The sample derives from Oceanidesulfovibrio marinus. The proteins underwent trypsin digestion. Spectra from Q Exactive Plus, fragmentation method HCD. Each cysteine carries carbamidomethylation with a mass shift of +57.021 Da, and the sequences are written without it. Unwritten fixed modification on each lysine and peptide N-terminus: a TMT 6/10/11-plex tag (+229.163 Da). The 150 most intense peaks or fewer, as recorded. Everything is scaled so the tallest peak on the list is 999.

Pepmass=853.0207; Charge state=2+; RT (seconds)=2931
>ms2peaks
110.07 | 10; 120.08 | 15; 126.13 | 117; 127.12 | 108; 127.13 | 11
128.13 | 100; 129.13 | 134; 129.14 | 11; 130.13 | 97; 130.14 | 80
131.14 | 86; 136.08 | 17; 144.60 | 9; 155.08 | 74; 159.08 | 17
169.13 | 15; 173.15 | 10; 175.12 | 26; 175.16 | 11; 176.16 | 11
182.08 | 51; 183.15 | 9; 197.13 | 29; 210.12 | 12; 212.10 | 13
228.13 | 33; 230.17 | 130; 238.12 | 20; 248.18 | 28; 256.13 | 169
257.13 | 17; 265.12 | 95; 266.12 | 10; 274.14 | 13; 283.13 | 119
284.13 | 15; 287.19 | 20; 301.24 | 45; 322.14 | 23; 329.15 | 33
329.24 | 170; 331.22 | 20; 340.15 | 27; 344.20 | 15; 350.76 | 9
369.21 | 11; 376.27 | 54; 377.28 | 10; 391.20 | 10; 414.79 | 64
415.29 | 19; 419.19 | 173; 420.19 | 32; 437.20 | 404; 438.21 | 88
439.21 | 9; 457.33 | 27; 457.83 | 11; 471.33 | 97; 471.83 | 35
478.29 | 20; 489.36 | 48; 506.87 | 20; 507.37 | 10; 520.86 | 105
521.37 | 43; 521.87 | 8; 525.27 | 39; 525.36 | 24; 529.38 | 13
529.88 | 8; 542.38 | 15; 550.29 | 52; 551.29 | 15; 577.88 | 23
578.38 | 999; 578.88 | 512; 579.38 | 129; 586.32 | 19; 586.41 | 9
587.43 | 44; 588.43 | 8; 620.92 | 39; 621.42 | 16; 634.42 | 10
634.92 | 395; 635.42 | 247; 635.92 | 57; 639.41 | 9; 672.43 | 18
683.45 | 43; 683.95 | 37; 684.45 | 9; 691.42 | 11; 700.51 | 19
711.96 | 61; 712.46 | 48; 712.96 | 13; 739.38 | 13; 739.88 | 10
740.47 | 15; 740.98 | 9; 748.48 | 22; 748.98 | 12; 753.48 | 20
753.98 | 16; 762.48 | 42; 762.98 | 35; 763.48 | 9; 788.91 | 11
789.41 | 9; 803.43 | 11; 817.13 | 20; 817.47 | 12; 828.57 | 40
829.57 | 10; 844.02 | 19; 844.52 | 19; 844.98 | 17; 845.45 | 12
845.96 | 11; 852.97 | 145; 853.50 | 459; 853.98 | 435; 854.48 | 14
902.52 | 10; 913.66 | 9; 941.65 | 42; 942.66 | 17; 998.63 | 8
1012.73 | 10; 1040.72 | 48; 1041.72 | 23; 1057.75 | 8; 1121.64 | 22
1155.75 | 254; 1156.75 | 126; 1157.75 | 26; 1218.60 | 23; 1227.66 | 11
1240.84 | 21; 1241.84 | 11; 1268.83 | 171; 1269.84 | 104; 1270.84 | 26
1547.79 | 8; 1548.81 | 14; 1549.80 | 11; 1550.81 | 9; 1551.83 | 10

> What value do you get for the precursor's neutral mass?
Computed: 1704.027 Da. Method: (m/z − 1.00728) × 2.

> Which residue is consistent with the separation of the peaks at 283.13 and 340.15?
For a gap of 57.02, the match is glycine (G), with residue mass 57.02.

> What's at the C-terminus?
Tyrosine (Y)

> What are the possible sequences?
KLQLVDLPGTY
ID confidence: near certain

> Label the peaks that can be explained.
b6 2+ (578.38) | b6 2+ isotope (578.88) | y4 (437.20) | b7 2+ (634.92) | b6 (1155.75) | b7 2+ isotope (635.42) | y4-H2O (419.19) | b7 (1268.83) | internal PGT (256.13) | reporter ion (129.13) | cleaved tag (230.17) | b6 2+ 2nd isotope (579.38) | b6 isotope (1156.75) | y2 (283.13) | reporter ion (126.13) | reporter ion (127.12) | b5 2+ (520.86) | b7 isotope (1269.84) | reporter ion (128.13) | reporter ion (130.13) | y2-H2O (265.12) | y4 isotope (438.21) | reporter ion (131.14) | reporter ion (130.14) | internal PG (155.08) | b9 2+ (711.96) | b7 2+ 2nd isotope (635.92) | y5 (550.29) | y1 (182.08) | b9 2+ isotope (712.46) | b5 (1040.72) | b1 (587.43) | b5 2+ isotope (521.37) | b8 2+ (683.45) | b10 2+ (762.48) | b4 (941.65) | b3 (828.57) | b8 2+ isotope (683.95) | b10 2+ isotope (762.98) | y4-H2O isotope (420.19) | y3 (340.15) | b6 2nd isotope (1157.75) | b7 2nd isotope (1270.84) | y3-H2O (322.14) | b5 isotope (1041.72) | a7 (1240.84) | b10-H2O 2+ (753.48) | internal PGT-H2O (238.12) | p-H2O 2+ isotope (844.52) | b2 (700.51) | p-H2O 2+ (844.02) | internal GT (159.08) | imm(Y) (136.08) | internal PGT isotope (257.13) | b4 isotope (942.66) | b10-H2O 2+ isotope (753.98) | y2 isotope (284.13) | y5 isotope (551.29) | b9 2+ 2nd isotope (712.96) | reporter ion (127.13) | reporter ion (129.14) | a7 isotope (1241.84) | internal LPGT (369.21) | b3 isotope (829.57) | a5 (1012.73) | y2-H2O isotope (266.12) | a4 (913.66) | b10 2+ 2nd isotope (763.48) | b8 2+ 2nd isotope (684.45) | y4 2nd isotope (439.21) | b5 2+ 2nd isotope (521.87) | b1 isotope (588.43)

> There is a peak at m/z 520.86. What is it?
The peak at m/z 520.86 is the ion b5 2+, which here means the first 5 residues (KLQLV), charge 2+.